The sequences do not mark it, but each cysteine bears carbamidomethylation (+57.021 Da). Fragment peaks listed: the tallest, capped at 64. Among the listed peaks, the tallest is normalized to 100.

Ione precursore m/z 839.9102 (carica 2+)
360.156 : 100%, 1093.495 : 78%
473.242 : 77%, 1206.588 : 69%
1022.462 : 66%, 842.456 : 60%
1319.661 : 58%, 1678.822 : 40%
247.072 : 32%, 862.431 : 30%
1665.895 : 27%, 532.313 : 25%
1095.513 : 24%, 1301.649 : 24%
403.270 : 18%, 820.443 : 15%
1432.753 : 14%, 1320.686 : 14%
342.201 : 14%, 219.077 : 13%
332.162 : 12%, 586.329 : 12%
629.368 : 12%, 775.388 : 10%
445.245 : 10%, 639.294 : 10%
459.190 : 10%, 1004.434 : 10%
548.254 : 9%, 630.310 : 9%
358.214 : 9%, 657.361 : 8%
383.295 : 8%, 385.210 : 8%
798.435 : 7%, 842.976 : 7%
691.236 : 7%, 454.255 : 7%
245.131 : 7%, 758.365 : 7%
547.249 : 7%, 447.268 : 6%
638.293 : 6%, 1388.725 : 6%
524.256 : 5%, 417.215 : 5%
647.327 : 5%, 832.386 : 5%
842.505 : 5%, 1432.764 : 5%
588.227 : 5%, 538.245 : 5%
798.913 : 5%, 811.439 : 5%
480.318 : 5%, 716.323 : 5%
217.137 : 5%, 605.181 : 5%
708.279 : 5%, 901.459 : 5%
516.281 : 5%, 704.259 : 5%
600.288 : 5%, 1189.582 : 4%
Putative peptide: DMLLLACSQDEQKK (prob. 99%)
Modified residues: only the fixed ones
Monoisotopic mass: 1677.8066 Da
Bond coverage: 10 of 13
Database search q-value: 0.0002
Protein: Rho-associated protein kinase 1 (ROCK1, Q13464)
Species: Homo sapiens
Fragment matches:
m/z 217.137: ML-CO internal
m/z 219.077: a2
m/z 245.131: ML internal
m/z 247.072: b2
m/z 332.162: a3
m/z 358.214: MLL internal
m/z 360.156: b3
m/z 403.270: y3
m/z 445.245: a4
m/z 473.242: b4
m/z 532.313: y4
m/z 538.245: y9-H2O++
m/z 547.249: y9++
m/z 586.329: b5
m/z 629.368: a6
m/z 630.310: y5-NH3
m/z 647.327: y5
m/z 657.361: b6
m/z 758.365: y6-NH3
m/z 775.388: y6
m/z 862.431: y7
m/z 1004.434: y8-H2O
m/z 1022.462: y8
m/z 1093.495: y9
m/z 1206.588: y10
m/z 1301.649: y11-H2O
m/z 1319.661: y11
m/z 1432.753: y12
m/z 1678.822: parent

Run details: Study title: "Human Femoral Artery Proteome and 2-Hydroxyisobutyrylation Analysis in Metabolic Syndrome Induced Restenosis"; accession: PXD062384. The sample was taken from Homo sapiens. The peptides result from digestion with trypsin. Acquired on timsTOF Pro. Fragment peaks have been charge-reduced to 1+ wherever their charge could be determined.